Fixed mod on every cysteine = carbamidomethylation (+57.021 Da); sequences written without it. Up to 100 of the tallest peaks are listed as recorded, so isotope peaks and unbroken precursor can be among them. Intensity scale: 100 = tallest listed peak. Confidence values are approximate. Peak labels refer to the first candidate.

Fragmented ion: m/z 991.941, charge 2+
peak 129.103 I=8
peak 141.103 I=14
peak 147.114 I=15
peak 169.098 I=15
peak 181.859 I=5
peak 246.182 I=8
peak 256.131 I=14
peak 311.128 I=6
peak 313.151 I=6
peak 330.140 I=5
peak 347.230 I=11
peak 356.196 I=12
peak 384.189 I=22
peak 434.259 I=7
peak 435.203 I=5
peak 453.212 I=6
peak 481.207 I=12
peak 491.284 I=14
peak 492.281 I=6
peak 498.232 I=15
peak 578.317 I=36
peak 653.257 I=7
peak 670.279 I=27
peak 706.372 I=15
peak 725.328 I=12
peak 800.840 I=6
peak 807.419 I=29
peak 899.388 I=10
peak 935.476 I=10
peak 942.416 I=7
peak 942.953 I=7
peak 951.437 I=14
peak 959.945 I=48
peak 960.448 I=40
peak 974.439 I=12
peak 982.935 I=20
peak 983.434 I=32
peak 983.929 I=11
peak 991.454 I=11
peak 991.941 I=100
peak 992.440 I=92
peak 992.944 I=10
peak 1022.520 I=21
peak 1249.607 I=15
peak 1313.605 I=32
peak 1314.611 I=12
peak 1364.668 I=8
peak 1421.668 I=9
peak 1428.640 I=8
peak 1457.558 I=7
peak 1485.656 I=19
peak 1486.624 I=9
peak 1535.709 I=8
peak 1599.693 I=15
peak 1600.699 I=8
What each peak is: y1 (147.11), y2 (246.18), y3 (347.23), y4 (434.26), y5 (491.28), y6 (578.32), y7 (706.37), y8 (807.42), y9 (935.48), y10 (1022.52), y13 (1313.61), y14 (1428.64), y15 (1485.66), y16 (1599.69), b2 (169.10), b3 (256.13), b4 (313.15), b5 (384.19), b6 (498.23), b8 (670.28), y1-H2O (129.10), y13-CH4SO (1249.61), y19-NH3++ (899.39), b6-NH3 (481.21), b8-NH3 (653.26), a2 (141.10), a5 (356.20), precursor-CH4SO++ (959.95), precursor-H2O++ (982.94), precursor-NH3++ (983.43), precursor++ (991.94), int(SGAN) (330.14), precursor-CH4SO++ 13C (960.45), precursor-NH3++ 13C (983.93), precursor++ 13C (992.44), precursor++ 13C2 (992.94), y13 13C (1314.61), y16 13C (1600.70)
Top hit: PASGANGDGSM[Oxidation]SQTQSGSTVK [99%]
Formula: C76H127N25O35S
Theoretical neutral mass: 1981.8647 Da
Explained intensity: 85%
Backbone bonds with an ion: 17 of 20
Protein's organism: Achromobacter lyticus
Observed mass: 1981.867 Da
Stretches of unproven order: P1-A2, G9-M11

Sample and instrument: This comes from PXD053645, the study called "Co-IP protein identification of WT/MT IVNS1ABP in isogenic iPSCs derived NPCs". Sample: Homo sapiens. Experimental condition: material: iPSC-derived neural progenitor cells; extract: IVNS1ABP antibody co-immunoprecipitation. Enzyme used for proteolysis: trypsin. Instrument = LTQ Orbitrap Elite; fragmentation = HCD.